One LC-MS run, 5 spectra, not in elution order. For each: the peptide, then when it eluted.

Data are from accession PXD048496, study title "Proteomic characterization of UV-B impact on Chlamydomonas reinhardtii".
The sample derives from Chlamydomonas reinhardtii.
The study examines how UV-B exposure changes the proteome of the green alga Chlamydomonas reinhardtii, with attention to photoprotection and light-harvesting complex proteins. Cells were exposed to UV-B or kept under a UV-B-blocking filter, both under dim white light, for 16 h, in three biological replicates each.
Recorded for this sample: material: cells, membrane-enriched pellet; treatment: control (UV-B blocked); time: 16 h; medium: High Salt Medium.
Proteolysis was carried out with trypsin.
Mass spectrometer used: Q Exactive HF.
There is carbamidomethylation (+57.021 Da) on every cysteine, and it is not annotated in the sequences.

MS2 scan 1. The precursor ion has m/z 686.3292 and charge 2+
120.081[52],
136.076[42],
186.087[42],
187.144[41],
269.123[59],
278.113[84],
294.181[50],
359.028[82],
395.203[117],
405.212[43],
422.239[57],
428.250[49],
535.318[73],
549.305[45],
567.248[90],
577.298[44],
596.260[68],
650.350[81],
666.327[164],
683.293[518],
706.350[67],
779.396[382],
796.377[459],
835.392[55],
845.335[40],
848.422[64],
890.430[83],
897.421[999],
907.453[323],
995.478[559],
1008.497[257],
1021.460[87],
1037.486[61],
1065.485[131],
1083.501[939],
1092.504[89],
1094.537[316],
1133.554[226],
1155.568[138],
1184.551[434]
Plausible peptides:
  YNVSELVGDYGR (very high)
Peak assignments:
136.08  imm(Y)
278.11  b2
395.20  y3
567.25  y5
666.33  y6
706.35  b6
779.40  y7
890.43  y8-H2O
995.48  y9
1094.54  y10
Another precursor seems to contribute: LTFTQEDIQFK, 2+, precursor 685.35. Ions: y2 294.18, y3 422.24, y5 650.35, y7 907.45, y8 1008.50, y9 1155.57
RT (min): 47.1

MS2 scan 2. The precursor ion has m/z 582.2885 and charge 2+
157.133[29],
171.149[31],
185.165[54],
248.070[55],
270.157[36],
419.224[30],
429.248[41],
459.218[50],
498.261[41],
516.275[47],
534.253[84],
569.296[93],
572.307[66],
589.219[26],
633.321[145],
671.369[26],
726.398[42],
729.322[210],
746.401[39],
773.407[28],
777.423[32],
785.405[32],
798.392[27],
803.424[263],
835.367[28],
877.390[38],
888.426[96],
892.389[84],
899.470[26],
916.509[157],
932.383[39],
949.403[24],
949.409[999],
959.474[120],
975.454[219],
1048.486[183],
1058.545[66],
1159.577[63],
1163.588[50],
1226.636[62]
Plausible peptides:
  SCLGIVDNTGK (very high)
Peak assignments:
248.07  b2
419.22  y4
534.25  y5
633.32  y6
746.40  y7
785.41  y8-H2O
803.42  y8
916.51  y9
RT (min): 16.9

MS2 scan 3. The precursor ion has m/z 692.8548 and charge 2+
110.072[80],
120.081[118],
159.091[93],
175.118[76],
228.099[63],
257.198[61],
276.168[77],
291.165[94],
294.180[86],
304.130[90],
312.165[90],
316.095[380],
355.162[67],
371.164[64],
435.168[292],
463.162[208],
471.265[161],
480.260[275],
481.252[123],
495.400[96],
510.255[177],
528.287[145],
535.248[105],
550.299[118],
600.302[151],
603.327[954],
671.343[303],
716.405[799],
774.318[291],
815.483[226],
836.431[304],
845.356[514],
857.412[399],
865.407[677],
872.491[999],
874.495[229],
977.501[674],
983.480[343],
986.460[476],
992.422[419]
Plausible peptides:
  VLWEWAEAAPGR (very high)
Peak assignments:
159.09  imm(W)
175.12  y1
312.17  y3-NH3
471.27  y5
528.29  b4
600.30  y6
671.34  y7
857.41  y8
986.46  y9
RT (min): 62.2

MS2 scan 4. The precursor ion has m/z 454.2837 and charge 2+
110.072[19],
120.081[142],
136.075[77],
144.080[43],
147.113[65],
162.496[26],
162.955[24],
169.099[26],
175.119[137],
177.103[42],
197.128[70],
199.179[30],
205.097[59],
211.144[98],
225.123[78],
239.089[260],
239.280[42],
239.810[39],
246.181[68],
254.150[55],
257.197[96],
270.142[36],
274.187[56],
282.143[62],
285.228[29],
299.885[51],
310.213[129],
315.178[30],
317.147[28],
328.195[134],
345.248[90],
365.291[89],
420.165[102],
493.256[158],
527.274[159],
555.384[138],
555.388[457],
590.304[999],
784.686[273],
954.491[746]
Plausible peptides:
  (-17.03)-QLGAPIVVK (very high)
Peak assignments:
147.11  y1
197.13  a2
225.12  b2
246.18  y2
254.15  a3
282.14  b3
345.25  y3
555.39  y5
RT (min): 45.5

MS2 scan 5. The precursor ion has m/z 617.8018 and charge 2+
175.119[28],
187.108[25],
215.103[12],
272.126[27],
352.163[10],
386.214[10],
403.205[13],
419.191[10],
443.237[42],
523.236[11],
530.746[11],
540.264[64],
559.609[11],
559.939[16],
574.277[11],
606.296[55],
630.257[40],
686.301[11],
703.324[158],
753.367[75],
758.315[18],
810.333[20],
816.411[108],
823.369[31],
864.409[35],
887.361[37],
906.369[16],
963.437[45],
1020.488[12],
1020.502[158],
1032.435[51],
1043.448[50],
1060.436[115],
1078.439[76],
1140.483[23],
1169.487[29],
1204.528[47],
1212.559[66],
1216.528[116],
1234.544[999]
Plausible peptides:
  DVGFIYHNNR (very high)
Peak assignments:
175.12  y1
187.11  a2
215.10  b2
272.13  b3
352.16  y5^2
403.21  y3
419.19  b4
523.24  y4-NH3
530.75  b9^2
540.26  y4
686.30  y5-NH3
703.32  y5
816.41  y6
1020.50  y8
1043.45  b9-NH3
RT (min): 18.3